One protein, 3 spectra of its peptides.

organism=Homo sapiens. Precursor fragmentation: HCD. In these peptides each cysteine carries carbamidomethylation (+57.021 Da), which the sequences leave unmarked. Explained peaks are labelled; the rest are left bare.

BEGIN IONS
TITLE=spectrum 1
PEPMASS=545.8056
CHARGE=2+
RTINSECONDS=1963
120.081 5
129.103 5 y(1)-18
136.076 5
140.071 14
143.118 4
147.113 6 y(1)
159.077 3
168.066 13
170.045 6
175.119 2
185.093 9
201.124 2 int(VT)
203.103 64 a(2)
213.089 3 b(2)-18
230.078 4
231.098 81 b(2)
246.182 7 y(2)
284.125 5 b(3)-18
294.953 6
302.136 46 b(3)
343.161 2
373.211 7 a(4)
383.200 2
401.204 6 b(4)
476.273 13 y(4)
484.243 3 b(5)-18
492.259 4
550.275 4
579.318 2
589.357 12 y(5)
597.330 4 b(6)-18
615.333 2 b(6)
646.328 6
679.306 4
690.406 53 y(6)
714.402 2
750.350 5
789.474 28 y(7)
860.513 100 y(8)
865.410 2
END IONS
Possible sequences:
- TEAVTLTEVK, probability 99%

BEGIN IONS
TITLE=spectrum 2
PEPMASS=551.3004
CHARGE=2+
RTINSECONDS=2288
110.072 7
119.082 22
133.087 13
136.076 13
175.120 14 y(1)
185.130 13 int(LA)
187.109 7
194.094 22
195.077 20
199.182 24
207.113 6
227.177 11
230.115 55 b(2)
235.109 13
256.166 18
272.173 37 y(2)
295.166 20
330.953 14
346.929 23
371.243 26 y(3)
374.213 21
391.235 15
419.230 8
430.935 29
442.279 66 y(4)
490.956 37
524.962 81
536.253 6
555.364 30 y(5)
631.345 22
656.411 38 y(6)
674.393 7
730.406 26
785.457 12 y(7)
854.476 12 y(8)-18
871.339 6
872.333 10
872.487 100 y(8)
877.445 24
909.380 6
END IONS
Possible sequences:
- TQSETLAVPR, probability 99%

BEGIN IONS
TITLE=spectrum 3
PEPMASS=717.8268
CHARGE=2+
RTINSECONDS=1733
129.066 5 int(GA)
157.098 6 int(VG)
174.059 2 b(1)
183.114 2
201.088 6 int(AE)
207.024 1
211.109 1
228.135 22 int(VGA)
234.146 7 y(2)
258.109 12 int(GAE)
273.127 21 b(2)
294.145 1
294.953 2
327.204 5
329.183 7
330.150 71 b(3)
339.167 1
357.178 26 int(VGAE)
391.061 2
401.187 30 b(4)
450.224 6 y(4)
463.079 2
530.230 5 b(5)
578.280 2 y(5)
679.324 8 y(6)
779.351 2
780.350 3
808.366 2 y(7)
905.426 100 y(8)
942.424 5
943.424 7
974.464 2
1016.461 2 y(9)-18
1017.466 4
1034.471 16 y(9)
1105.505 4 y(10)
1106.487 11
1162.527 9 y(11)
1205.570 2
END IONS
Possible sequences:
- [+42.0106]-MVGAEPETQSESK, probability 99%

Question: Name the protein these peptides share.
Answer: Armadillo repeat-containing X-linked protein 4 (ARMCX4, Q5H9R4).